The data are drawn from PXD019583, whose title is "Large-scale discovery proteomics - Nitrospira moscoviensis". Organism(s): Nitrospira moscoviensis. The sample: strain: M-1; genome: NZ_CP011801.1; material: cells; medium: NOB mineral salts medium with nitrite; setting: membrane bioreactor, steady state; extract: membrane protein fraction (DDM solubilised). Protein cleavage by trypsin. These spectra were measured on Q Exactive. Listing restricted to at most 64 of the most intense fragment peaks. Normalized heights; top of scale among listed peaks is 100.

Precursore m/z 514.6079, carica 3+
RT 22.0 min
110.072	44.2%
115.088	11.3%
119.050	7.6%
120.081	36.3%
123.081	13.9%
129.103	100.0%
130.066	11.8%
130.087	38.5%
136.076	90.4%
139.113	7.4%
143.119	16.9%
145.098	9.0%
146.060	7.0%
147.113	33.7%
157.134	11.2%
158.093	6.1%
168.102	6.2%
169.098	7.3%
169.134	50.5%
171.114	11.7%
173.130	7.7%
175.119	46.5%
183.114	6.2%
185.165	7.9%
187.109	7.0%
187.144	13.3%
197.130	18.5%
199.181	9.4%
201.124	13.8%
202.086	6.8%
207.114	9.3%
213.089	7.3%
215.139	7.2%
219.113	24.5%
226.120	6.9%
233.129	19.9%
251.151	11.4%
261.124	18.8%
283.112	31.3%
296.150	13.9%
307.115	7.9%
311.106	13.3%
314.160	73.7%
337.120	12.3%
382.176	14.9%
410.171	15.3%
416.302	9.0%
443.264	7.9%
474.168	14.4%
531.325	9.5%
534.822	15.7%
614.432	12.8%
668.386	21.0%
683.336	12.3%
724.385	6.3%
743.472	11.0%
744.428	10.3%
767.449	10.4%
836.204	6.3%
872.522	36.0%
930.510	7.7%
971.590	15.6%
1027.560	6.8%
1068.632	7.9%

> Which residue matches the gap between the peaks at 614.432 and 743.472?
A gap of 129.040 fits glutamate (E), residue mass 129.043.

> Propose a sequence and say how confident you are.
M(+15.99)YYPVEEIRVVK
Assignment confidence: almost certain, 99%

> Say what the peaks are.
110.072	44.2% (none)
115.088	11.3% (none)
119.050	7.6% (none)
120.081	36.3% (none)
123.081	13.9% (none)
129.103	100.0% (y_1-H2O)
130.066	11.8% (none)
130.087	38.5% (y_1-NH3)
136.076	90.4% (Imm-Y)
139.113	7.4% (none)
143.119	16.9% (none)
145.098	9.0% (none)
146.060	7.0% (none)
147.113	33.7% (y_1)
157.134	11.2% (none)
158.093	6.1% (none)
168.102	6.2% (none)
169.098	7.3% (none)
169.134	50.5% (none)
171.114	11.7% (none)
173.130	7.7% (y_3^2)
175.119	46.5% (none)
183.114	6.2% (none)
185.165	7.9% (none)
187.109	7.0% (none)
187.144	13.3% (none)
197.130	18.5% (none)
199.181	9.4% (none)
201.124	13.8% (none)
202.086	6.8% (none)
207.114	9.3% (none)
213.089	7.3% (none)
215.139	7.2% (none)
219.113	24.5% (none)
226.120	6.9% (none)
233.129	19.9% (none)
251.151	11.4% (none)
261.124	18.8% (none)
283.112	31.3% (a_2)
296.150	13.9% (none)
307.115	7.9% (none)
311.106	13.3% (b_2)
314.160	73.7% (none)
337.120	12.3% (none)
382.176	14.9% (none)
410.171	15.3% (b_3-CH4SO)
416.302	9.0% (none)
443.264	7.9% (none)
474.168	14.4% (b_3)
531.325	9.5% (none)
534.822	15.7% (y_9^2)
614.432	12.8% (y_5)
668.386	21.0% (none)
683.336	12.3% (none)
724.385	6.3% (none)
743.472	11.0% (y_6)
744.428	10.3% (none)
767.449	10.4% (none)
836.204	6.3% (none)
872.522	36.0% (y_7)
930.510	7.7% (none)
971.590	15.6% (y_8)
1027.560	6.8% (none)
1068.632	7.9% (y_9)
Looks chimeric with: SNKLPTGIVDPYVHDLKR (4+), giving 175.12 [y_1], 443.26 [b_4], 531.33 [y_4], 668.39 [y_5], 767.45 [y_6], 930.51 [y_7], 1027.56 [y_8]